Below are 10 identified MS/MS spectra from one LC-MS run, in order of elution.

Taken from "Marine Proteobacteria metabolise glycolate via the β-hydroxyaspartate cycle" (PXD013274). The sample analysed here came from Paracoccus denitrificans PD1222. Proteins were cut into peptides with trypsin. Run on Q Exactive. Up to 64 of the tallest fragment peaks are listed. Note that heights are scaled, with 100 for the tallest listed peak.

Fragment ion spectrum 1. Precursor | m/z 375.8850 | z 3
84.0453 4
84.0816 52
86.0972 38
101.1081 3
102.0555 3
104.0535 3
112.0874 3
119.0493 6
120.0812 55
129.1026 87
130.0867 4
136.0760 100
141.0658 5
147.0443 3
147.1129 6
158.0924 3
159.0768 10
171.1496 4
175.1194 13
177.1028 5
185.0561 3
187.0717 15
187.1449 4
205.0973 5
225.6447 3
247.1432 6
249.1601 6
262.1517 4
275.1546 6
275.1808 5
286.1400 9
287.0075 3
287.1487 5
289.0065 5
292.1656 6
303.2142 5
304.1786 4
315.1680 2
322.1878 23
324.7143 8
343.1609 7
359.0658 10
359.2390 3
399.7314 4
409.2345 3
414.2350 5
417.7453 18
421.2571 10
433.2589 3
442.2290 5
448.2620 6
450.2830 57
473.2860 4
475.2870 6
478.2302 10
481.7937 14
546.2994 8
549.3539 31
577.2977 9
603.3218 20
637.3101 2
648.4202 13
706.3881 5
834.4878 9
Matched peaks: y1 +K (147.1129) | y2 +R (303.2142) | y3 +F (450.2830) | y3^2 (225.6447) | y4 +V (549.3539) | y4^2 (275.1808) | y5 +V (648.4202) | y5^2 (324.7143) | y7 +GE (834.4878) | y7^2 (417.7453) | y8^2 +K (481.7937) | b2 +YK (292.1656) | b4 +GE (478.2302) | b5 +V (577.2977) | y1-H2O (129.1026) | y1-NH3 (130.0867) | y3-NH3 (433.2589) | y7-NH3^2 (409.2345) | int(GE-CO) (159.0768) | int(GE) (187.0717) | int(VF) (247.1432) | int(GEV) (286.1400) | int(FR) (304.1786) | int(KGE) (315.1680) | int(KGEV) (414.2350) | Imm-E-H2O (84.0453) | Imm-K-NH3 (84.0816) | Imm-K (101.1081) | Imm-E (102.0555) | Imm-R-NH3 (112.0874) | Imm-F (120.0812) | Imm-Y (136.0760)
Peptide: YKGEVVFRK - 99%
Modifications: none | Error: -0.9 ppm | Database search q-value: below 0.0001 | Organism: Paracoccus denitrificans | Order not fixed by the main ion series: G3-E4

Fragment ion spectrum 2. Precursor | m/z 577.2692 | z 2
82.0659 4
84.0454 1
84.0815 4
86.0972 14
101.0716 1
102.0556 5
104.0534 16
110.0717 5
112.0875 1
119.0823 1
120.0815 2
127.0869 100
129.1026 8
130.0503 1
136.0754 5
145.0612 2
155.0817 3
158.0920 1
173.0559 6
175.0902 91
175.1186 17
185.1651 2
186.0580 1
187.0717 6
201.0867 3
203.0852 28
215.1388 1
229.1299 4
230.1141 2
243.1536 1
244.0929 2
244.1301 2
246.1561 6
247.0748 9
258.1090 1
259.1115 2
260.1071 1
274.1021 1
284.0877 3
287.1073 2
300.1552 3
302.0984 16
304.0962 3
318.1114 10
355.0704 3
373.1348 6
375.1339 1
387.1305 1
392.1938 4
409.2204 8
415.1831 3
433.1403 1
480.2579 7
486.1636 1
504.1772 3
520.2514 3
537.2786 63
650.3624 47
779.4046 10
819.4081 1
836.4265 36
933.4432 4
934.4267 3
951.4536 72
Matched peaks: y1 +R (175.1186) | y2 +A (246.1561) | y3 +Y (409.2204) | y4 +A (480.2579) | y5 +G (537.2786) | y6 +L (650.3624) | y7 +E (779.4046) | y8 +G (836.4265) | y9 +D (951.4536) | b2 +AM (203.0852) | b3 +D (318.1114) | b4 +G (375.1339) | b5 +E (504.1772) | y1-NH3 (158.0920) | y2-NH3 (229.1299) | y3-NH3 (392.1938) | y5-NH3 (520.2514) | y9-H2O (933.4432) | y9-NH3 (934.4267) | b5-H2O (486.1636) | a2 (175.0902) | int(DG-CO) (145.0612) | int(DG) (173.0559) | int(GE) (187.0717) | int(MD) (247.0748) | int(DGE-H2O) (284.0877) | int(GEL) (300.1552) | int(DGE) (302.0984) | int(MDG) (304.0962) | int(DGEL) (415.1831) | int(MDGE) (433.1403) | Imm-E-H2O (84.0454) | Imm-L/I (86.0972) | Imm-E (102.0556) | Imm-M (104.0534) | Imm-R-NH3 (112.0875) | Imm-Y (136.0754)
Peptide: AMDGELGAYAR - 99%
Modifications: none | Error: +0.4 ppm | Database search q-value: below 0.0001 | Organism: Paracoccus denitrificans | Order not fixed by the main ion series: A1-M2

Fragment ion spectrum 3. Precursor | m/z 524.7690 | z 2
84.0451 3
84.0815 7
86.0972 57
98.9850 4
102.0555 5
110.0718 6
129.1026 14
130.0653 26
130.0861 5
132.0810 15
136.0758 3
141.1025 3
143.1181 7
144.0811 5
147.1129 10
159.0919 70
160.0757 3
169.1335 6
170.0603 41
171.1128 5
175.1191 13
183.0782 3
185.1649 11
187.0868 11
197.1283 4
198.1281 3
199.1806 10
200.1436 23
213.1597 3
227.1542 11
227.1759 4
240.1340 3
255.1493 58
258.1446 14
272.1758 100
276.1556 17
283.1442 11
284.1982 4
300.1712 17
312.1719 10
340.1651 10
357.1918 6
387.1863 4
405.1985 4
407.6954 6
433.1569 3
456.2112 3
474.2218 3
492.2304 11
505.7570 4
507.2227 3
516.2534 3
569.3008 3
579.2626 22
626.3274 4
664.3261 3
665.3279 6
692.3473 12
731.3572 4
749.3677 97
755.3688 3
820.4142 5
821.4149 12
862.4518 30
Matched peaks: y1 +K (147.1129) | y2 +E (276.1556) | y3 +E (405.1985) | y4 +S (492.2304) | y5 +S (579.2626) | y6 +L (692.3473) | y7 +G (749.3677) | y8 +L (862.4518) | b2 +WL (300.1712) | b3 +G (357.1918) | y1-H2O (129.1026) | y1-NH3 (130.0861) | y2-H2O (258.1446) | y3-H2O (387.1863) | y4-H2O (474.2218) | y7-H2O (731.3572) | b6-H2O (626.3274) | b7-H2O (755.3688) | a2 (272.1758) | p-NH3^2 (516.2534) | int(LG-CO) (143.1181) | int(LG) (171.1128) | int(LGL) (284.1982) | int(SSEE) (433.1569) | Imm-E-H2O (84.0451) | Imm-K-NH3 (84.0815) | Imm-L/I (86.0972) | Imm-E (102.0555) | Imm-W (159.0919)
Peptide: WLGLSSEEK - 99%
Modifications: none | Error: -0.2 ppm | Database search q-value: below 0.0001 | Organism: Paracoccus denitrificans | Order not fixed by the main ion series: none

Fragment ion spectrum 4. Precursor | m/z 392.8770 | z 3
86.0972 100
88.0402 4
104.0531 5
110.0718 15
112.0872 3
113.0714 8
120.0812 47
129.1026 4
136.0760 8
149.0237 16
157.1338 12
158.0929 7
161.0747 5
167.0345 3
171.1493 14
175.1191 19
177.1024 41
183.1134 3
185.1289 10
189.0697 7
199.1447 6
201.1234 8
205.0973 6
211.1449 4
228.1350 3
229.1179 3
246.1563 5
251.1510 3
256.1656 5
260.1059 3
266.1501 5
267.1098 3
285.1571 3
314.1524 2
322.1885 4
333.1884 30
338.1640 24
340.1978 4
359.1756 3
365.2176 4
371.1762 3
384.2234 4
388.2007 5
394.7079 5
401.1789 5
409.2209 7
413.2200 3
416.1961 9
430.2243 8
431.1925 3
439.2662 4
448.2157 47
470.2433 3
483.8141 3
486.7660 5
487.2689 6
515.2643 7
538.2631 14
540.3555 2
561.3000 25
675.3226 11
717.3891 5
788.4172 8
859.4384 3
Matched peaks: y1 +R (175.1191) | y3 +FS (409.2209) | y4 +E (538.2631) | y5 +H (675.3226) | y5^2 (338.1640) | y6^2 +L (394.7079) | y7 +A (859.4384) | y7^2 (430.2243) | y8^2 +I (486.7660) | b2 +GF (205.0973) | y1-NH3 (158.0929) | a2 (177.1024) | int(IA-CO) (157.1338) | int(IA) (185.1289) | int(LH) (251.1510) | int(HE) (267.1098) | int(ALH) (322.1885) | Imm-L/I (86.0972) | Imm-H (110.0718) | Imm-R-NH3 (112.0872) | Imm-F (120.0812)
Peptide: GFIALHEFSR - 98%
Modifications: none | Error: +0.4 ppm | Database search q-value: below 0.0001 | Organism: Paracoccus denitrificans | Order not fixed by the main ion series: G1-F2, F8-S9
Probable co-eluting peptide: VVGMAGVLDSAR, charge 3, m/z 392.21; its peaks: b2 (199.1447) | y2 (246.1563) | b3 (256.1656) | y3 (333.1884) | y4 (448.2157) | b6 (515.2643) | y5 (561.3000) | y7 (717.3891)

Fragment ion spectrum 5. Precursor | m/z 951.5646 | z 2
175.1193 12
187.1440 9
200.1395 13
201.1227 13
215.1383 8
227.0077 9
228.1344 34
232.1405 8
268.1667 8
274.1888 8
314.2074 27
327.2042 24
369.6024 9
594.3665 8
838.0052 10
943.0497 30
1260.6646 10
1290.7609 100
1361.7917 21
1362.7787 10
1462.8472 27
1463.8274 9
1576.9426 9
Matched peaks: y1 +R (175.1193) | y2 +V (274.1888) | y11 (1290.7609) | y12 +A (1361.7917) | y13 +T (1462.8472) | y15^2 +VL (838.0052) | b2 +QV (228.1344) | b3 +V (327.2042) | b6-H2O (594.3665) | a2 (200.1395) | p-NH3^2 (943.0497) | int(LT-CO) (187.1440) | int(LT) (215.1383) | int(VLT) (314.2074)
Peptide: QVVLTAPIKELGLHEVR - 90%
Modifications: none | Error: +2.5 ppm | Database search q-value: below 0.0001 | Organism: Paracoccus denitrificans | Order not fixed by the main ion series: Q1-V2, P7-E15

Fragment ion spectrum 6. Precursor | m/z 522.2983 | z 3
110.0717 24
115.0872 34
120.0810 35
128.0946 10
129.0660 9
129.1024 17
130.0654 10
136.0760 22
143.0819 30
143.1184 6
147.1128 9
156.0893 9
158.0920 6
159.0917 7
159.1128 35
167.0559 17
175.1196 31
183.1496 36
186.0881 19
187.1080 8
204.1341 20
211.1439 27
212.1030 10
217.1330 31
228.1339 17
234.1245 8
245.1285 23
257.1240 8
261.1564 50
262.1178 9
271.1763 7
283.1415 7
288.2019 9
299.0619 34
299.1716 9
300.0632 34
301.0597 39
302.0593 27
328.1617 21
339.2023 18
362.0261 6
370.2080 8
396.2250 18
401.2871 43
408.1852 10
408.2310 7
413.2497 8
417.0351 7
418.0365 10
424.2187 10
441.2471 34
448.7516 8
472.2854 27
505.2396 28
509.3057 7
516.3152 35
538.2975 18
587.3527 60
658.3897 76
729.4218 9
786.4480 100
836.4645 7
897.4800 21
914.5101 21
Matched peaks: y1 +R (175.1196) | y2 +I (288.2019) | y3 +I (401.2871) | y4 +D (516.3152) | y5 +A (587.3527) | y6 +A (658.3897) | y7 +A (729.4218) | y8 +G (786.4480) | y9 +Q (914.5101) | b2 +AA (143.0819) | b4 +IN (370.2080) | b5 +A (441.2471) | b6 +P (538.2975) | b9 +IQG (836.4645) | y1-NH3 (158.0920) | y2-NH3 (271.1763) | y9-NH3 (897.4800) | y9-H2O^2 (448.7516) | b5-NH3 (424.2187) | a2 (115.0872) | a5 (413.2497) | int(GA) (129.0660) | int(PI-CO) (183.1496) | int(NA) (186.0881) | int(PI) (211.1439) | int(IN) (228.1339) | int(QGA) (257.1240) | int(NAP) (283.1415) | int(AIN) (299.1716) | int(QGAA) (328.1617) | int(PIQ) (339.2023) | int(INAP) (396.2250)
Peptide: AAINAPIQGAAADIIR - 99%
Modifications: none | Error: -0.1 ppm | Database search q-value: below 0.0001 | Organism: Paracoccus denitrificans | Order not fixed by the main ion series: I3-N4

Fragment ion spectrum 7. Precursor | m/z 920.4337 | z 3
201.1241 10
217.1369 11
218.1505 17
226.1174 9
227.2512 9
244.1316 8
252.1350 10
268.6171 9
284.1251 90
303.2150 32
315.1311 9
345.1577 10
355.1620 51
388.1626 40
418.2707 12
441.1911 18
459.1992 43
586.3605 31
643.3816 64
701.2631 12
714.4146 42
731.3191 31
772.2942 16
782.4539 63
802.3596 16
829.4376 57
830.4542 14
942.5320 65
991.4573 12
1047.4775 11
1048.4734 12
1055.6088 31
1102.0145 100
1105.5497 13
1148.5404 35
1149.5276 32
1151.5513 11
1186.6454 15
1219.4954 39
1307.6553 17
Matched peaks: y2 +AK (218.1505) | y4 +TV (418.2707) | y6 +PA (586.3605) | y7 +G (643.3816) | y8 +A (714.4146) | y9 +D (829.4376) | y10 +L (942.5320) | y11 +I (1055.6088) | y12 +M (1186.6454) | b4 (315.1311) | b8 (731.3191) | b9 +A (802.3596) | b13 (1219.4954) | y2-NH3 (201.1241) | int(AGP) (226.1174) | int(PAD) (284.1251) | int(PADA) (355.1620)
Peptide: AGADSETVAADAC[Carbamidomethyl]PADAMILDAGPATVAK - 90%
Modifications: carbamidomethylation on C13 | Error: +0.1 ppm | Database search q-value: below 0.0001 | Organism: Paracoccus denitrificans | Order not fixed by the main ion series: A1-D4, S5-V8, A10-C13, P14-A17, P24-A25, T26-V27, A28-K29

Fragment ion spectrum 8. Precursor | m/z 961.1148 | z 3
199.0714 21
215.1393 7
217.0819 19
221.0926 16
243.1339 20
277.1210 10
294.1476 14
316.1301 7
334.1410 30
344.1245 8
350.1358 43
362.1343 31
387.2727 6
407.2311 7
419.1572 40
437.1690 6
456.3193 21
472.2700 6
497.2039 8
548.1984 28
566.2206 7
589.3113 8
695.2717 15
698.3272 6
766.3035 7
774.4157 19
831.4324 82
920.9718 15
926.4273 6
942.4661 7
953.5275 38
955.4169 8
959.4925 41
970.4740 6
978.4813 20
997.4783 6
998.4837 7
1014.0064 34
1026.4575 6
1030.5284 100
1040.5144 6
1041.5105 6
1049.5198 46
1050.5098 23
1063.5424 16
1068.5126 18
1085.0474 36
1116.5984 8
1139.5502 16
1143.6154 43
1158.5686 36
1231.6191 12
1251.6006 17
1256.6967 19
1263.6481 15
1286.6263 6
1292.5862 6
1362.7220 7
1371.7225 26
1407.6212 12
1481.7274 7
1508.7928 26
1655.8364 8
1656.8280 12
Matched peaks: y3 +LVR (387.2727) | y7 (774.4157) | y8 +G (831.4324) | y9 +Q (959.4925) | y10 +A (1030.5284) | y11 +I (1143.6154) | y12 +L (1256.6967) | y13 +D (1371.7225) | y14 +H (1508.7928) | y15 +F (1655.8364) | y17^2 +GQ (920.9718) | y18^2 +D (978.4813) | y19^2 +A (1014.0064) | y20^2 +A (1049.5198) | y21^2 +A (1085.0474) | y22^2 +F (1158.5686) | y24^2 +GE (1251.6006) | b2 +ES (217.0819) | b4 +YG (437.1690) | b17^2 (926.4273) | y9-NH3 (942.4661) | y20-H2O^2 (1040.5144) | b2-H2O (199.0714) | b3-H2O (362.1343) | b4-H2O (419.1572) | b5-H2O (548.1984) | b6-H2O (695.2717) | b7-H2O (766.3035) | int(EL-CO) (215.1393) | int(YG) (221.0926) | int(EL) (243.1339) | int(EF) (277.1210) | int(GEF-H2O) (316.1301) | int(GEF) (334.1410) | int(YGE) (350.1358) | int(YGEF) (497.2039) | y15 isotope (1656.8280)
Peptide: ESYGEFAAADGQFHDLIAQGSGNELVR - 99%
Modifications: none | Error: -3.1 ppm | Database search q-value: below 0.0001 | Organism: Paracoccus denitrificans | Order not fixed by the main ion series: E1-S2, G11-Q12, S21-E24, L25-R27

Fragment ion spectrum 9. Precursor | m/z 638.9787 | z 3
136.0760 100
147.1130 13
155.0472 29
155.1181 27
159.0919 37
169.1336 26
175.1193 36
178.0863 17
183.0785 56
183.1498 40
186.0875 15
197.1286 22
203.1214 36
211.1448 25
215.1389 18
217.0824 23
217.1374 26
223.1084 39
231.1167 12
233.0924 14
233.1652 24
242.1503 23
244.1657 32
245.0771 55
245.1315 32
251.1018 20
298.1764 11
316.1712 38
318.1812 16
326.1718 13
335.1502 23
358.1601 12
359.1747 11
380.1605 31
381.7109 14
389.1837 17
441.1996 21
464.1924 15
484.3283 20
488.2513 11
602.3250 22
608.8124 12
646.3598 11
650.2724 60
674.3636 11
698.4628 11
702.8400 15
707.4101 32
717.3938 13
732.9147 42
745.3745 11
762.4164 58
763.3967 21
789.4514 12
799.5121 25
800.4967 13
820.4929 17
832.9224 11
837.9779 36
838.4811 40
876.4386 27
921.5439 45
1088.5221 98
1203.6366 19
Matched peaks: y1 +R (175.1193) | y2 +C[Carbamidomethyl] (335.1502) | y3 +E (464.1924) | y4 +W (650.2724) | y6 +LI (876.4386) | y8 +PD (1088.5221) | y9^2 +K (608.8124) | y11^2 +GM (702.8400) | y13^2 +FI (832.9224) | b2 +YS (251.1018) | b2-H2O (233.0924) | b3-H2O (380.1605) | a2 (223.1084) | int(FIG) (318.1812) | int(PDL) (326.1718) | Imm-Y (136.0760) | Imm-W (159.0919)
Peptide: YSFIGMKPDLIWEC[Carbamidomethyl]R - 99%
Modifications: carbamidomethylation on C14 | Error: -1.3 ppm | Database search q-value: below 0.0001 | Organism: Paracoccus denitrificans | Order not fixed by the main ion series: Y1-S2, F3-I4, G5-M6, P8-D9

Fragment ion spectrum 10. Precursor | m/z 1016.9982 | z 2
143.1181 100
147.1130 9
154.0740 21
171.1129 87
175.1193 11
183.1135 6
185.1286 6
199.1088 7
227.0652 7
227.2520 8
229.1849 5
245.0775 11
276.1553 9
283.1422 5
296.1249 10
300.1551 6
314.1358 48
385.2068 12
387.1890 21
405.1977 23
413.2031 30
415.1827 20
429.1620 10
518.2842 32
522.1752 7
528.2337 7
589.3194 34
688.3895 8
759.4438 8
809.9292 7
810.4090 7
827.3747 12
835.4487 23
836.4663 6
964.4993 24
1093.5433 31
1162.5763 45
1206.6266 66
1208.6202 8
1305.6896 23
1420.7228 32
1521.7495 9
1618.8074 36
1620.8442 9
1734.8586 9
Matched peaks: y1 +K (147.1130) | y2 +E (276.1553) | y3 +E (405.1977) | y4 +L (518.2842) | y5 +A (589.3194) | y6 +V (688.3895) | y7 +F (835.4487) | y8 +E (964.4993) | y9 +E (1093.5433) | y10 +L (1206.6266) | y11 +V (1305.6896) | y12 +D (1420.7228) | y14 +PT (1618.8074) | b2 +GI (171.1129) | b3 +E (300.1551) | b4 +D (415.1827) | b8 (827.3747) | y3-H2O (387.1890) | a2 (143.1181) | int(AL) (185.1286) | int(PT) (199.1088) | int(ED-H2O) (227.0652) | int(ED) (245.0775) | int(DPT-H2O) (296.1249) | int(DPT) (314.1358) | int(PTDV) (413.2031) | int(DPTD) (429.1620)
Peptide: GIEDPTDVLEEFVALEEK - 99%
Modifications: none | Error: -3.4 ppm | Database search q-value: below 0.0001 | Organism: Paracoccus denitrificans | Order not fixed by the main ion series: G1-I2, P5-T6